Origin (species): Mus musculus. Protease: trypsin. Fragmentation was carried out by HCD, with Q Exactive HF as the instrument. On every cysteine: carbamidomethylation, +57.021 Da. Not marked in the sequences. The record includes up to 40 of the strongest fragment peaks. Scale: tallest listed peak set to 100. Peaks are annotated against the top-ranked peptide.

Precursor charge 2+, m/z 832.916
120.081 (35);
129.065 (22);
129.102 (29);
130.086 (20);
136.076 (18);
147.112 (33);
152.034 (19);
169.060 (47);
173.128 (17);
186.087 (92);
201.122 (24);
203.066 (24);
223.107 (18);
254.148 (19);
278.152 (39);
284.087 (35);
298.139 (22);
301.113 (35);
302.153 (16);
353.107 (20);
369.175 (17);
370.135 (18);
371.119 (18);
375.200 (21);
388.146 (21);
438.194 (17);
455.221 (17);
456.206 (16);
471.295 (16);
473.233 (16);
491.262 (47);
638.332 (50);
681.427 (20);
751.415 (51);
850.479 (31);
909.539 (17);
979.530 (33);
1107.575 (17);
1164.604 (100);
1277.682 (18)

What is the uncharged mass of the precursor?
The neutral mass is 1663.817 Da, from (m/z − 1.00728) × 2.

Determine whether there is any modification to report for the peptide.
No modifications to list.

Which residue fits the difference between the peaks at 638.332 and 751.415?
Between the peaks lies a gap of 113.083, matching leucine or isoleucine (L/I), for which the residue mass is 113.084.

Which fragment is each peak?
120.081 imm(F) | 129.102 y(1)-H2O | 130.086 y(1)-NH3 | 147.112 y(1) | 169.060 b(2)-NH3 | 173.128 int. SL-CO | 186.087 b(2) | 201.122 int. SL | 203.066 int. DS | 278.152 y(2) | 284.087 b(3)-NH3 | 301.113 b(3) | 370.135 b(4)-H2O | 371.119 b(4)-NH3 | 375.200 int. LFN | 388.146 b(4) | 491.262 y(4) | 638.332 y(5) | 751.415 y(6) | 850.479 y(7) | 979.530 y(8) | 1107.575 y(9) | 1164.604 y(10) | 1277.682 y(11)

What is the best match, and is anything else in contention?
  GQDSLGQEVLFNVMK | very strong, 99%

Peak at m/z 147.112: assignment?
Peak at m/z 147.112, assigned y(1): the last residue (K), charge 1+.